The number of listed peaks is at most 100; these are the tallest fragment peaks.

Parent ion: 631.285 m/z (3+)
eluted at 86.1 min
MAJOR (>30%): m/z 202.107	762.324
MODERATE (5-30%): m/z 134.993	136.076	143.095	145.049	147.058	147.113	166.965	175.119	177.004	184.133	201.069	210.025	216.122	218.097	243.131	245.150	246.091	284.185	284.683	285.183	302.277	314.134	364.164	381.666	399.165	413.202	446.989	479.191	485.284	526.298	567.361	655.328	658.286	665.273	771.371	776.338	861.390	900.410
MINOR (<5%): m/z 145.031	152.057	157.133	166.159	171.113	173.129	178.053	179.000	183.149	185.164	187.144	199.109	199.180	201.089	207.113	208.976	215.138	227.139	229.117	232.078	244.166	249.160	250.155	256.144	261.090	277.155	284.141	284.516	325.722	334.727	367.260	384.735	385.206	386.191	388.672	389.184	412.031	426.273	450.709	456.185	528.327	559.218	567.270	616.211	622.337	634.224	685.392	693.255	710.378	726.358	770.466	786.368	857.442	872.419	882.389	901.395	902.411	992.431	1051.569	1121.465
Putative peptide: AC[+71.0371]PTDVLEMVPWDGC[+57.0215]K (75%)
Precursor neutral mass: 1890.833 Da
Labelled peaks:
147.11	y(1)
364.16	y(3)
479.19	y(4)
665.27	y(5)
762.32	y(6)
381.67	y(6) 2+
861.39	y(7)
992.43	y(8)
1121.47	y(9)
246.09	b(2)
559.22	b(5)
658.29	b(6)
771.37	b(7)
900.41	b(8)
218.10	a(2)
872.42	a(8)
314.13	internal-PTD
399.17	internal-PWD
413.20	internal-PTDV
456.19	internal-PWDG
655.33	internal-PTDVLE

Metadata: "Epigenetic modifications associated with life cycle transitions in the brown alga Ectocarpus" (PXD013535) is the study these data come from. The sample was prepared from Ectocarpus siliculosus. Experimental condition: strain: Ec32; material: histones from isolated nuclei; extract: acid-extracted histones, SDS-PAGE gel band, protease digest. Enzyme: trypsin. Acquired on Q Exactive HF-X with HCD.